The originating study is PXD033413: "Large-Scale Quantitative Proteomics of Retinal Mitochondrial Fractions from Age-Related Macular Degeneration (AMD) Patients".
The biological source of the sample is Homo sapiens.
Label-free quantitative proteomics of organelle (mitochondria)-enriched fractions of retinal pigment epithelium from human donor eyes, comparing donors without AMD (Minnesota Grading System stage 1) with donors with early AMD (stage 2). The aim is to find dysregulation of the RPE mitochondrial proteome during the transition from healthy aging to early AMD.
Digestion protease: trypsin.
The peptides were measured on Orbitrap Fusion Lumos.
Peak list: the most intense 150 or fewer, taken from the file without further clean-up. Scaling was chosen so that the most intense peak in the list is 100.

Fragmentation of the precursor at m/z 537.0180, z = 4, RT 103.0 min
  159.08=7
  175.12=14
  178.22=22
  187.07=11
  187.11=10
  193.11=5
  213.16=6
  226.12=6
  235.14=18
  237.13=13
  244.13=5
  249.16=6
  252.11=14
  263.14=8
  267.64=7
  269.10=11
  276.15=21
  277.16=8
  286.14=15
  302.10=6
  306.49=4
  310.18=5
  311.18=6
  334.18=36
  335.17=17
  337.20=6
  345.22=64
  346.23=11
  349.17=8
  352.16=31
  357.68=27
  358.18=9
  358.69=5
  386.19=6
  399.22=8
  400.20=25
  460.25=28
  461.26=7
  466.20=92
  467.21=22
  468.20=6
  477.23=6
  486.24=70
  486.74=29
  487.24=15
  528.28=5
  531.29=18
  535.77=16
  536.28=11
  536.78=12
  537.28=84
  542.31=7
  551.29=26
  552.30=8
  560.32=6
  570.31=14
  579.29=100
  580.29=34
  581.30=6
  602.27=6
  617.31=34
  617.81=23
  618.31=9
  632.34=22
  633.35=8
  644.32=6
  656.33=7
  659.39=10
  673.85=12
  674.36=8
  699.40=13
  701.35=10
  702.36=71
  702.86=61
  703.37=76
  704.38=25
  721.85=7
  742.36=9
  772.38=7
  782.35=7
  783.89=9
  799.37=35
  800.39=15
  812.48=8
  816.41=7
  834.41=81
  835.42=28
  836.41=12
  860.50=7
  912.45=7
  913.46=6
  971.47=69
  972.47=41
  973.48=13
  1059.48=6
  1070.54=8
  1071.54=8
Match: DVHNIYGLYVHMATADGLR
Certainty: near certain
Alternatives: none close
Molecular formula: C95H145N27O28S
Error: -2.1 ppm
Explained intensity: 78%
Cleavages seen: 16 of 18
Protein: Neutral alpha-glucosidase AB (GANAB, Q14697)
Protein positions: 570-588
Organism: Homo sapiens
Annotation:
159.08 int AD-CO
175.12 y1+
187.07 int AD
187.11 a2+
226.12 int ATA-H2O
235.14 int YV-CO
237.13 int VH
244.13 int ATA
249.16 int IY-CO
252.11 int HN
263.14 int YV
269.10 int HM
277.16 int IY
286.14 int DGL
334.18 int IYG
345.22 y3+
346.23 y3+ isotope
352.16 b3+
400.20 int YVH
460.25 y4+
461.26 y4+ isotope
466.20 b4+
467.21 b4+ isotope
477.23 y9-H2O++
486.24 y9++
486.74 y9++ isotope
487.24 y9++ 2nd isotope
531.29 y5+
551.29 a5+
552.30 a5+ isotope
579.29 b5+
580.29 b5+ isotope
581.30 b5+ 2nd isotope
617.31 y11++
617.81 y11++ isotope
618.31 y11++ 2nd isotope
632.34 y6+
644.32 y17+++
656.33 b11++
673.85 y12++
674.36 y12++ isotope
702.36 y13++
702.86 y13++ isotope
703.37 y7+
704.38 y7+ isotope
721.85 b12++
742.36 b6+
782.35 b7-NH3+
783.89 y14++
799.37 b7+
816.41 y8-H2O+
834.41 y8+
835.42 y8+ isotope
836.41 y8+ 2nd isotope
912.45 b8+
913.46 b8+ isotope
971.47 y9+
972.47 y9+ isotope
973.48 y9+ 2nd isotope
1070.54 y10+
1071.54 y10+ isotope